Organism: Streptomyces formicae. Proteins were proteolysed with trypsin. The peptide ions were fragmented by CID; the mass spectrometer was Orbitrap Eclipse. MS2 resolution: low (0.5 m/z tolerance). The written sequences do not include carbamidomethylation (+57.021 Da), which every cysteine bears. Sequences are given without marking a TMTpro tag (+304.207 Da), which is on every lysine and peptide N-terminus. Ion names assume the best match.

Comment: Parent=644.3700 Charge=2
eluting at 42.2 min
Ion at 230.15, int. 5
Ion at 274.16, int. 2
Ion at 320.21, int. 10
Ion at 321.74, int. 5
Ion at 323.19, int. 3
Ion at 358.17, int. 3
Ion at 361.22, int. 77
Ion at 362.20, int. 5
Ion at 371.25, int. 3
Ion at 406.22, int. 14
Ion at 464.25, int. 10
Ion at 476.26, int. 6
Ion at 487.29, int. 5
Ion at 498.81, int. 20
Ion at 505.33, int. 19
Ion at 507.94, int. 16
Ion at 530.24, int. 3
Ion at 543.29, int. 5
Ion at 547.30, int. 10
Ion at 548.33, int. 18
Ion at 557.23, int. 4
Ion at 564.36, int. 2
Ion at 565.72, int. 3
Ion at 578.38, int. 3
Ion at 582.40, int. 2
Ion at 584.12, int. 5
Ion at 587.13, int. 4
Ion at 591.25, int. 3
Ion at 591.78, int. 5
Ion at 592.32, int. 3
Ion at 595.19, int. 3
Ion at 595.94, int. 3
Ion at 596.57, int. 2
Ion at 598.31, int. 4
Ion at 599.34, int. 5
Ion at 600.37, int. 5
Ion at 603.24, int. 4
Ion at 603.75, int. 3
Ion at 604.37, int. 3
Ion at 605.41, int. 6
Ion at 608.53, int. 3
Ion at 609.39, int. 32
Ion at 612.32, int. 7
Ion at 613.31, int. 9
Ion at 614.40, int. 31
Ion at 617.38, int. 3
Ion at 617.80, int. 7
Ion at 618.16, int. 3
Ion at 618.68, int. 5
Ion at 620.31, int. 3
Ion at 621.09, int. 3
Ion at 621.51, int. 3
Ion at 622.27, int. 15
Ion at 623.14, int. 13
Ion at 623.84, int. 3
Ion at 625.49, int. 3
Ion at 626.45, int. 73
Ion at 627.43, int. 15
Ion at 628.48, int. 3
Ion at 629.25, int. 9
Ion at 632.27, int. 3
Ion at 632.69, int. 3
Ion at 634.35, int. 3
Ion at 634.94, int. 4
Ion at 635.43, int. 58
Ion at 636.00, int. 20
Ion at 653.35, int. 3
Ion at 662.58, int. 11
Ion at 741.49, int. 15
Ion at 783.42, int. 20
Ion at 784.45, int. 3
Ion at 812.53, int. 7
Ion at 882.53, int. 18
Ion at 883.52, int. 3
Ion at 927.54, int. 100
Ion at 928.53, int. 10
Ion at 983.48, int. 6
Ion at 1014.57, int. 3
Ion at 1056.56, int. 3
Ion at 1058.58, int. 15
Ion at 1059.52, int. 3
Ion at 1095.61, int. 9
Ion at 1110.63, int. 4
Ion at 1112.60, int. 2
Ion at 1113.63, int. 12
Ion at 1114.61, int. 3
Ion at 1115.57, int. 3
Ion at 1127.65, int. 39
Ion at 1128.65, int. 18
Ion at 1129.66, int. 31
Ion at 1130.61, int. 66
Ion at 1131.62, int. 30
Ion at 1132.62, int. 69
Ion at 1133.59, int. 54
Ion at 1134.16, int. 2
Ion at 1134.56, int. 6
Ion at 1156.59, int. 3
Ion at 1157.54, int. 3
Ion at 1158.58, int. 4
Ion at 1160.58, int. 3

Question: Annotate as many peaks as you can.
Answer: {"274.16": "y2", "361.22": "y3", "476.26": "y4", "547.30": "y5", "783.42": "y7", "882.53": "y8", "406.22": "b1", "505.33": "b2", "741.49": "b4", "812.53": "b5", "927.54": "b6", "464.25": "b6²⁺", "1014.57": "b7", "507.94": "b7²⁺", "1113.63": "b8", "530.24": "y5-NH3", "629.25": "y6-NH3", "487.29": "b2-H2O", "1095.61": "b8-H2O", "614.40": "a3", "635.43": "p-H2O²⁺", "362.20": "y3 isotope", "784.45": "y7 isotope", "883.52": "y8 isotope", "928.53": "b6 isotope", "1114.61": "b8 isotope"}

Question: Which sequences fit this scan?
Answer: TVHVADSVR (confidence 99%)

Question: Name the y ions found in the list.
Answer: y2, y3, y4, y5, y7 and y8.

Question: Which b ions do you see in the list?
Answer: b1, b2, b4, b5, b6, b7 and b8.